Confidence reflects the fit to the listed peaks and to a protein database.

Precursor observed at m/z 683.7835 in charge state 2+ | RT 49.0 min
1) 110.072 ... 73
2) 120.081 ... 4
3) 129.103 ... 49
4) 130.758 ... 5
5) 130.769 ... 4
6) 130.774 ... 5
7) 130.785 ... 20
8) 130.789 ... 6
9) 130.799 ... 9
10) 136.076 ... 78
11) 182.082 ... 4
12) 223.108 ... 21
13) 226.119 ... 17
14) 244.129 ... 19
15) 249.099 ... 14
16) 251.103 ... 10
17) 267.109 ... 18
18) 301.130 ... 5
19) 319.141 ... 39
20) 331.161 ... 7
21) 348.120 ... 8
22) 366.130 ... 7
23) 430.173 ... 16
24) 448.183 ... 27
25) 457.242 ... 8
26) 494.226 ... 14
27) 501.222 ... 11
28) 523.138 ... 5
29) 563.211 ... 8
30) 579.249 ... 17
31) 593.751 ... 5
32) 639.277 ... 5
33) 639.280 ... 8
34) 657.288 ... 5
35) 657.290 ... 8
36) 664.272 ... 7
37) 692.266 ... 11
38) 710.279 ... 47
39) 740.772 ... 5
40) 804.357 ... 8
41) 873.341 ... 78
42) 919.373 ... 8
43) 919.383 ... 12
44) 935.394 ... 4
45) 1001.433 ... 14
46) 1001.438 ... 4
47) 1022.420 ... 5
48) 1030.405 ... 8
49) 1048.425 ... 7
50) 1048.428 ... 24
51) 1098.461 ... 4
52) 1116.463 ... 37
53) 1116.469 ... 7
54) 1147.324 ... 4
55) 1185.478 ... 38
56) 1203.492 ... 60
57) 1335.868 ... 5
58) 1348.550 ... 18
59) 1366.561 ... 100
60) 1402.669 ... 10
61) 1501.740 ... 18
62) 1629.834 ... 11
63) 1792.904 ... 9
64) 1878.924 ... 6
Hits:
1. YSDKYFDEHY - almost certain
Precursor mass error: +0.8 ppm
Intensity explained: 71%
Source protein: Cyclin-dependent kinases regulatory subunit 2 (CKS2, P33552)
Location: 8-17
Observed mass: 1365.552 Da
Labelled peaks: 182.082 -> y1, 319.141 -> y2, 448.183 -> y3, 563.211 -> y4, 710.279 -> y5, 873.341 -> y6, 1001.438 -> y7, 501.222 -> y7++, 1116.463 -> y8, 1203.492 -> y9, 251.103 -> b2, 366.130 -> b3, 494.226 -> b4, 657.288 -> b5, 804.357 -> b6, 919.383 -> b7, 1048.425 -> b8, 1185.478 -> b9, 301.130 -> y2-H2O, 430.173 -> y3-H2O, 692.266 -> y5-H2O, 1098.461 -> y8-H2O, 348.120 -> b3-H2O, 639.277 -> b5-H2O, 223.108 -> a2, 1366.561 -> prec, 244.129 -> int. DK, 249.099 -> int. EH-H2O, 267.109 -> int. EH, 331.161 -> int. SDK, 110.072 -> immonium H, 120.081 -> immonium F, 136.076 -> immonium Y

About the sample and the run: Species of origin: Homo sapiens. Which protease was used? None; the peptides were measured undigested. Measured on Q Exactive HF.